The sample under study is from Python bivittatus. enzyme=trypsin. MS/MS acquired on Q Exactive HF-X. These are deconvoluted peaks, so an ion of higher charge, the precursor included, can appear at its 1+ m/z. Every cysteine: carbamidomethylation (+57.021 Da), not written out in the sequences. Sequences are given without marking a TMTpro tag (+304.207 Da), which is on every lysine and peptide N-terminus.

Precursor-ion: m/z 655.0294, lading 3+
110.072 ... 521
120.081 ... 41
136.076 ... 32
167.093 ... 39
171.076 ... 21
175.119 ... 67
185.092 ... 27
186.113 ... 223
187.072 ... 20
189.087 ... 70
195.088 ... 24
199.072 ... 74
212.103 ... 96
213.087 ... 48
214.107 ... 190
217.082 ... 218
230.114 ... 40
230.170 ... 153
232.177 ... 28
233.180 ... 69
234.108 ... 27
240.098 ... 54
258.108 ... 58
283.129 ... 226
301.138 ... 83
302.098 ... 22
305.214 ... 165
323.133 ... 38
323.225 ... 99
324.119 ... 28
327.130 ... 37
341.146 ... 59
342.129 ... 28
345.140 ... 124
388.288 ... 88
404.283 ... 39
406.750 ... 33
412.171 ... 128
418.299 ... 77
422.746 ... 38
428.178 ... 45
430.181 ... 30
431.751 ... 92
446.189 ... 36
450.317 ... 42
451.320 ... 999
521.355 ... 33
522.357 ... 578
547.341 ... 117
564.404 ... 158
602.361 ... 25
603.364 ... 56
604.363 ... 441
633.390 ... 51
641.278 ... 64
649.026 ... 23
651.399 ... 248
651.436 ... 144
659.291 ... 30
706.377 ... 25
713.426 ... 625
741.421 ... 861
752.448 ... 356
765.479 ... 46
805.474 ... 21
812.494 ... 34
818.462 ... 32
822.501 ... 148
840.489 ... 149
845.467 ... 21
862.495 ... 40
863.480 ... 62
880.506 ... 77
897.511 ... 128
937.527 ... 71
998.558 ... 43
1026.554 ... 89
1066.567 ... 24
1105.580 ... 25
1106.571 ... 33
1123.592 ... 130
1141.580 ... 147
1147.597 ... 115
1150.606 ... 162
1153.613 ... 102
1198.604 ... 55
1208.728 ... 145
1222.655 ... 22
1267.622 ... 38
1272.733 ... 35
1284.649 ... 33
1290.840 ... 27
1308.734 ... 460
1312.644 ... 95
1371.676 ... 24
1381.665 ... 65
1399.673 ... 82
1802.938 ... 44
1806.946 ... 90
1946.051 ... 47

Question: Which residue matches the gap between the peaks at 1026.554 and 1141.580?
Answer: The gap comes to 115.026. The residue that fits is aspartate (D), residue mass 115.027.

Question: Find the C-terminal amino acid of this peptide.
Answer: That is lysine (K).

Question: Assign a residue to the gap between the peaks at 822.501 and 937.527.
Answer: Peak-to-peak difference 115.026; matches aspartate (D), residue mass 115.027.

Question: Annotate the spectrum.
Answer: 451.320 y1; 741.421 b4; 713.426 a4; 110.072 immonium H; 604.363 b3; 305.214 tag ion; 564.404 y2; 840.489 b5; 822.501 y5; 1141.580 b8; 651.436 y3; 1123.592 y8; 897.511 b6; 547.341 b2; 1312.644 b10; 1026.554 b7; 1399.673 b11; 418.299 b1; 937.527 y6; 1381.665 b11-H2O; 1198.604 b9; 765.479 y4; 998.558 a7; 167.093 internal GH-CO; 812.494 a5; 1106.571 y8-NH3; 1284.649 a10; 1105.580 y8-H2O; 1066.567 y7; 1371.676 a11; 195.088 internal GH; 649.026 parent-H2O+++; 302.098 internal GED; 1222.655 y9; 805.474 y5-NH3; 187.072 internal EG

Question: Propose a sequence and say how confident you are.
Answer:
  LEGHVGEDGNSIK: near certain

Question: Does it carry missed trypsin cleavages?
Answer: No.

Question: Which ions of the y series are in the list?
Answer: y1, y2, y3, y4, y5, y6, y7, y8 and y9.

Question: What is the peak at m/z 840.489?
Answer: Identity of m/z 840.489: b5 - the first 5 residues (LEGHV), charge 1+.

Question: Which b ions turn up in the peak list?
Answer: b1, b2, b3, b4, b5, b6, b7, b8, b9, b10 and b11.